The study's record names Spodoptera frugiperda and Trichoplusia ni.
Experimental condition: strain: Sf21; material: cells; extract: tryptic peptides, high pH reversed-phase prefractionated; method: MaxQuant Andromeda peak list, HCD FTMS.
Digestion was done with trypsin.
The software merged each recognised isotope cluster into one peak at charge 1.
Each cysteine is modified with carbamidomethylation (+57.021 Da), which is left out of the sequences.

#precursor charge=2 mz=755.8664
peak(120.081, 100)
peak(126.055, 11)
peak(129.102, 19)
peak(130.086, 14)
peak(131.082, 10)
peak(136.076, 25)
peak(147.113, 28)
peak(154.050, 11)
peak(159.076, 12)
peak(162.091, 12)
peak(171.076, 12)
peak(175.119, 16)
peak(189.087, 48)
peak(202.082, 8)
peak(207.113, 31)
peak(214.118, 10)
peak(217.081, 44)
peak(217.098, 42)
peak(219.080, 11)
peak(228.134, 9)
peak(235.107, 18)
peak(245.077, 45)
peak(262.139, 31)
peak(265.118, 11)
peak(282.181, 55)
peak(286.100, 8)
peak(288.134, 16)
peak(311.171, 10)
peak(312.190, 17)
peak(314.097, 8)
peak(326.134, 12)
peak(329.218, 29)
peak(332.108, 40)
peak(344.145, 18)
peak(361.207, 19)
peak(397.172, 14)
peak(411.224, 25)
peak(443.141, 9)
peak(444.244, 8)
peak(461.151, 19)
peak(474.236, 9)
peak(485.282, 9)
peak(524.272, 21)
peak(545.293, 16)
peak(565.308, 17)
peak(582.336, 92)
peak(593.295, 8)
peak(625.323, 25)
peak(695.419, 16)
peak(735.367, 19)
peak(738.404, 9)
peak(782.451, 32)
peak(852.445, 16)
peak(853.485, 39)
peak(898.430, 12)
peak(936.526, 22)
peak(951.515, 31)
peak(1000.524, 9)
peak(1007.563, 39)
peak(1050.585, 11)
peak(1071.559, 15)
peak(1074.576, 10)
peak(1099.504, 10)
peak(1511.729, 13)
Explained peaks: y1 +K = 147.11; y2 +D = 262.14; y3 +V = 361.21; y4 +Y = 524.27; y5 +T = 625.32; y6 +I = 738.40; y7 +N = 852.45; y8 +V = 951.52; y9 +V = 1050.59; b2 +SE = 217.08; b3 +D = 332.11; b4 +E = 461.15; y1-H2O = 129.10; y1-NH3 = 130.09; b3-H2O = 314.10; b4-H2O = 443.14; a2 = 189.09; DEV-H2O internal = 326.13; DEV internal = 344.15; Y immonium = 136.08
Proposed sequence: SEDEVVNITYVDK
Est. probability: 99%
Not ruled out: nothing close
Mods: none; Chemical formula: C65H103N15O26; Precursor mass error: -1.1 ppm; Matched intensity: 32%; Neutral mass: 1509.718 Da